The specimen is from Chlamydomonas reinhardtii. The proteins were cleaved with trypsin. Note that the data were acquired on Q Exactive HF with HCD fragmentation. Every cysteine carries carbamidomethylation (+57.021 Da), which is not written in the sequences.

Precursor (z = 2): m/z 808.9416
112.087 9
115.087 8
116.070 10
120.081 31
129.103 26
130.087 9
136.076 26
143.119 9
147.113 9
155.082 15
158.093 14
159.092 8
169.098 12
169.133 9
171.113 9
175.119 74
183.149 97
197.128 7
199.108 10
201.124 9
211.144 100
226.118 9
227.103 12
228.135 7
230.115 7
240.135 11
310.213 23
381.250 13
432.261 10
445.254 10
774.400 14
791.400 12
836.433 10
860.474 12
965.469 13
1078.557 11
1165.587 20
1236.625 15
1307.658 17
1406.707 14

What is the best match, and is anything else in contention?
PLVAASLEVYEAAQR [very high, 99%]

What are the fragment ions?
ion	m/z
b2	211.14
a2	183.15
y1	175.12
immonium Y	136.08
b3	310.21
y10	1165.59
y12	1307.66
y11	1236.63
y1-NH3	158.09
b4	381.25
y8	965.47
y9	1078.56
y4	445.25
y7	836.43
immonium R-NH3	112.09
internal VA-CO	143.12
internal SL	201.12
internal VA	171.11
internal AAS	230.12

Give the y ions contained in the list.
y1, y4, y7, y8, y9, y10, y11 and y12.

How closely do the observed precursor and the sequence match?
The deviation from the calculated m/z of 808.9358 is +7.2 ppm.

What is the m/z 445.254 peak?
The peak at m/z 445.254 comes from y4, that is, the last 4 residues (AAQR), charge 1+.

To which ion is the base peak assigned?
You are looking at b2 at m/z 211.144, which corresponds to the first 2 residues (PL), charge 1+.